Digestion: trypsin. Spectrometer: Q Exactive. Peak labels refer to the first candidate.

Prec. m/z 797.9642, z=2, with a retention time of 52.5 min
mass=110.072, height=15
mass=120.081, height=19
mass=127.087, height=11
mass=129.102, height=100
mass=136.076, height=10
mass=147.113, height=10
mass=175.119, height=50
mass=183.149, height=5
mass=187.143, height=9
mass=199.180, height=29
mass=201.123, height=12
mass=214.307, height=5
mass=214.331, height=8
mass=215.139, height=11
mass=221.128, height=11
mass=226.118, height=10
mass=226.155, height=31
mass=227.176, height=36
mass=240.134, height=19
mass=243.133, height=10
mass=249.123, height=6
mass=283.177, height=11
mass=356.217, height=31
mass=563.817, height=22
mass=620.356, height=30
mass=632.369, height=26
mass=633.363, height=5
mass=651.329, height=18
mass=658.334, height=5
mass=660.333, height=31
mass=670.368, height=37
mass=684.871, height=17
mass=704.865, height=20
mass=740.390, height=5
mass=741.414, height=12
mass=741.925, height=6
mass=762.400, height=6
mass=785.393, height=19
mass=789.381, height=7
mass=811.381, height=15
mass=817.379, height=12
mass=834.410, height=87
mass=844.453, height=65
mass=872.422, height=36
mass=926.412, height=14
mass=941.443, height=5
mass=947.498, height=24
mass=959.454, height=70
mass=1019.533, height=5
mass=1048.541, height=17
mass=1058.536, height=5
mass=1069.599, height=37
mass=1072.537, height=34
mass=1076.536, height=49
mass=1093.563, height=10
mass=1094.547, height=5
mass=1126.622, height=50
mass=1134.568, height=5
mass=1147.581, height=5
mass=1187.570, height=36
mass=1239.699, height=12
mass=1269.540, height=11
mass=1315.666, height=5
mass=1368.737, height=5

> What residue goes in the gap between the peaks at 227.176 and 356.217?
The residue mass of glutamate (E) is 129.043, which matches the gap of 129.041.

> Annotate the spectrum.
y1 +R: 175.119
y6: 632.369
y8 +PD: 844.453
y10 +PK: 1069.599
y11 +G: 1126.622
y11++: 563.817
y12 +L: 1239.699
y12++: 620.356
y13 +E: 1368.737
y13++: 684.871
y14++ +L: 741.414
b2 +LL: 227.176
b3 +E: 356.217
a2: 199.180
int GPK: 283.177

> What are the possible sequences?
LLELGPKPDIATTAR
Assignment confidence: 0.99